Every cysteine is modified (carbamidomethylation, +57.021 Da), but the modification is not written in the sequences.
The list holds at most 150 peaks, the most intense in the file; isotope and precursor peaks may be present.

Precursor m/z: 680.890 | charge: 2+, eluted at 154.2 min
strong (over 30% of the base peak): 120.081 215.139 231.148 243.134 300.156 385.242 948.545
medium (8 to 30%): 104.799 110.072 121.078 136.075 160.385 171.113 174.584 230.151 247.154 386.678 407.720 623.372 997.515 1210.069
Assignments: 948.55 (y8), 300.16 (b3), 243.13 (b2), 215.14 (a2), 623.37 (b6), 136.08 (Y immonium), 171.11 (int(GL))
Sequences that fit:
#1 LEGLPIDTIYVK (confidence 0.90)
Modified residues: none
Molecular formula: C64H105N13O19
Calculated mass: 1359.7650 Da
Share of listed intensity explained: 49%
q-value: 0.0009
Observed mass: 1359.765 Da
Residues whose order the peaks leave open: L1-E2, P5-I6, D7-K12

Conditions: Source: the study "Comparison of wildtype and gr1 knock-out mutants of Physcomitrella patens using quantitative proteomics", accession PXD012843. Organism: Physcomitrium patens. Sample details: material: protonema; treatment: high light; time: 1 h; mixed genotypes: wild type background (plastid roGFP2 sensor line) and gr1 knockout. Digested with trypsin. For these measurements the instrument was Q Exactive and fragmentation was done by HCD.